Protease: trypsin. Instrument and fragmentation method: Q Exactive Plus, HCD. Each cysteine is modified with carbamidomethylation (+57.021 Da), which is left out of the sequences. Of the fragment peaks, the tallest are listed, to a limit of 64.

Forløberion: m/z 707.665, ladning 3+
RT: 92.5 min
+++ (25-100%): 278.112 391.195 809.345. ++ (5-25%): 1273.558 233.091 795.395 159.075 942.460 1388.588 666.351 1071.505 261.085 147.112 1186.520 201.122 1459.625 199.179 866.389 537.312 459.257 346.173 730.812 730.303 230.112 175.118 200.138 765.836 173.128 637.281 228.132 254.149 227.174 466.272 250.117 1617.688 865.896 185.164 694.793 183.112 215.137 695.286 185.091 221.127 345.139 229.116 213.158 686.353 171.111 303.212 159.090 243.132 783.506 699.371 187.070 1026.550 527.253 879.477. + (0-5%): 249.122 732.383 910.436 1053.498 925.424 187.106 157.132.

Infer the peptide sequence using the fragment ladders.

The uncharged mass of the precursor at m/z 707.665 (3+) is 2119.973 Da.

The y ladder begins at 19.018 (water plus a proton) and is read from the C-terminus:
y1 147.112: +128.094 = K
y2 303.212: +156.100 = R
y3 466.272: +163.060 = Y
y4 537.312: +71.040 = A
y5 666.351: +129.039 = E
y6 795.395: +129.044 = E
y7 942.460: +147.065 = F
y8 1071.505: +129.045 = E
y9 1186.520: +115.015 = D
y10 1273.558: +87.038 = S
y11 1388.588: +115.030 = possibly D
y12 1459.625: +71.037 = A
y14 1617.688: +158.063 = maybe A + S, or G + T; order not shown
MH+ minus the last y ion: 503.29 = a gap, not read here

b series, N-terminal end first, starting from the mass of a proton (1.007):
b2 278.112: +277.105 = maybe N + Y; order not shown
b3 391.195: +113.083 = L/I

From b 391.195, y 1617.688 and the neutral mass: 113.10 = L/I

That gives <277.105>LL<158.063>A<115.030>SDEFEEAYRK; these steps do not settle the rest. Read L as L or I.

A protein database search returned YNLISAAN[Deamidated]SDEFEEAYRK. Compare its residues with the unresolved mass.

YN weighs 277.106, for the gap of 277.105.
SA weighs 158.069, for the gap of 158.063.
N[Deamidated] weighs 115.027, for the gap of 115.030.
Total: 2119.970 Da calculated, 2119.973 Da from the precursor.

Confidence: secure
Explained peaks: [(147.112, "y1"), (303.212, "y2"), (466.272, "y3"), (537.312, "y4"), (666.351, "y5"), (795.395, "y6"), (942.460, "y7"), (1071.505, "y8"), (1186.520, "y9"), (1273.558, "y10"), (637.281, "y10++"), (1388.588, "y11"), (694.793, "y11++"), (1459.625, "y12"), (765.836, "y13++"), (1617.688, "y14"), (809.345, "y14++"), (865.896, "y15++"), (278.112, "b2"), (391.195, "b3"), (925.424, "y7-NH3"), (1053.498, "y8-H2O"), (527.253, "y8-H2O++"), (261.085, "b2-NH3"), (250.117, "a2"), (159.075, "internal SA"), (173.128, "internal IS-CO"), (183.112, "internal IS-H2O"), (187.070, "internal AN[Deamidated]"), (199.179, "internal LI-CO"), (200.138, "internal NL-CO"), (201.122, "internal IS"), (227.174, "internal LI"), (228.132, "internal NL"), (230.112, "internal SAA"), (345.139, "internal SAAN[Deamidated]")]